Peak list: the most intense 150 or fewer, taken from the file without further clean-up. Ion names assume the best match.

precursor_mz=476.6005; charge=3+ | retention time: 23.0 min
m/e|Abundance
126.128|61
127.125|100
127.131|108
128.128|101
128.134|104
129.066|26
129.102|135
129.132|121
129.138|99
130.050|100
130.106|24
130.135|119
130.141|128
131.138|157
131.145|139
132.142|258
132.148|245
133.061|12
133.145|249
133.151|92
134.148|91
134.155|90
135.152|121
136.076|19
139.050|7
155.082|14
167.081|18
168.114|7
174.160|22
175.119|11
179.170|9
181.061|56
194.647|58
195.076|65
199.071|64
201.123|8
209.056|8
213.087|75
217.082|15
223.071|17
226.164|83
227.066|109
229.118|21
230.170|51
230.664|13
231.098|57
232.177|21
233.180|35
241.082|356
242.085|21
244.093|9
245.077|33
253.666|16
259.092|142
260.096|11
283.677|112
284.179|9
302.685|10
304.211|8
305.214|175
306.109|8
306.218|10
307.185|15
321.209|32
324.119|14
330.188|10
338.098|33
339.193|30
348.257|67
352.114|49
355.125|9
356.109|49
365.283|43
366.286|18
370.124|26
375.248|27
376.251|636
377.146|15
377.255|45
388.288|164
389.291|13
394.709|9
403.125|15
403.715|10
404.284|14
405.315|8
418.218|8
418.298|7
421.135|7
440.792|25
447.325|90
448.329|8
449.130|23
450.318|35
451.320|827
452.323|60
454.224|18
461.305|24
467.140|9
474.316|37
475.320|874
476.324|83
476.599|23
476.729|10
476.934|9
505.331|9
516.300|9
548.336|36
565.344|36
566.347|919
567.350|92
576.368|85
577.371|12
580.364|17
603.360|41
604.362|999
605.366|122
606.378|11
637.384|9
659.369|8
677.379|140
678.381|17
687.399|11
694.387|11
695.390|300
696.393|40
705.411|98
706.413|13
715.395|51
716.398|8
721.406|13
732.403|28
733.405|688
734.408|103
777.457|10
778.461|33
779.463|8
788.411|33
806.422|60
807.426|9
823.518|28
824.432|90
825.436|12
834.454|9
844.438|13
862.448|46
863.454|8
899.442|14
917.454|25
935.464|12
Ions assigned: 126.128 -> tag reporter | 127.125 -> tag reporter | 127.131 -> tag reporter | 128.128 -> tag reporter | 128.134 -> tag reporter | 129.132 -> tag reporter | 129.138 -> tag reporter | 130.135 -> tag reporter | 130.141 -> tag reporter | 131.138 -> tag reporter | 131.145 -> tag reporter | 132.142 -> tag reporter | 132.148 -> tag reporter | 133.145 -> tag reporter | 133.151 -> tag reporter | 134.148 -> tag reporter | 134.155 -> tag reporter | 135.152 -> tag reporter | 201.123 -> internal-VE-CO | 217.082 -> internal-ED-CO | 226.164 -> y1 2+ | 227.066 -> internal-ED-H2O | 229.118 -> internal-VE | 231.098 -> internal-EE-CO | 241.082 -> internal-EE-H2O | 242.085 -> internal-EE-H2O isotope | 245.077 -> internal-ED | 259.092 -> internal-EE | 260.096 -> internal-EE isotope | 283.677 -> y2 2+ | 284.179 -> y2 2+ isotope | 305.214 -> whole tag | 306.218 -> whole tag isotope | 339.193 -> y3-H2O 2+ | 348.257 -> a1 | 376.251 -> b1 | 377.255 -> b1 isotope | 403.715 -> y4-H2O 2+ | 447.325 -> a2 | 448.329 -> a2 isotope | 451.320 -> y1 | 452.323 -> y1 isotope | 476.599 -> prec 3+ | 476.934 -> prec 3+ isotope | 548.336 -> y2-H2O | 566.347 -> y2 | 567.350 -> y2 isotope | 576.368 -> a3 | 577.371 -> a3 isotope | 604.362 -> b3 | 605.366 -> b3 isotope | 677.379 -> y3-H2O | 678.381 -> y3-H2O isotope | 695.390 -> y3 | 696.393 -> y3 isotope | 705.411 -> a4 | 706.413 -> a4 isotope | 715.395 -> b4-H2O | 716.398 -> b4-H2O isotope | 733.405 -> b4 | 734.408 -> b4 isotope | 806.422 -> y4-H2O | 807.426 -> y4-H2O isotope | 824.432 -> y4 | 825.436 -> y4 isotope | 834.454 -> a5 | 844.438 -> b5-H2O | 862.448 -> b5 | 863.454 -> b5 isotope | 935.464 -> y5-H2O
Shortlist: {"[+304.2071]-AVEEEDK[+304.2071]": 0.95}
Modifications: a TMTpro tag on the N-terminus and a TMTpro tag on K7
Formula: C49[13C]14H104N10[15N]4O22
Monoisotopic mass: 1426.7801 Da
Precursor mass error: -0.3 ppm
Bonds covered: 5 of 6
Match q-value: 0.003
From protein: 26S proteasome non-ATPase regulatory subunit 14 (Psmd14, O35593)
Protein positions: 258-264
Protein's organism: Mus musculus
Observed mass: 1426.780 Da
Residues the ladder does not order: V2-E3

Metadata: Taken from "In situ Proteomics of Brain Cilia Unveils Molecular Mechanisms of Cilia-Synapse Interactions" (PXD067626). This sample is of Mus musculus origin. Sample details: extract: streptavidin-enriched biotinylated proteins; fraction: fraction 1. Protein cleavage by trypsin. These are HCD spectra.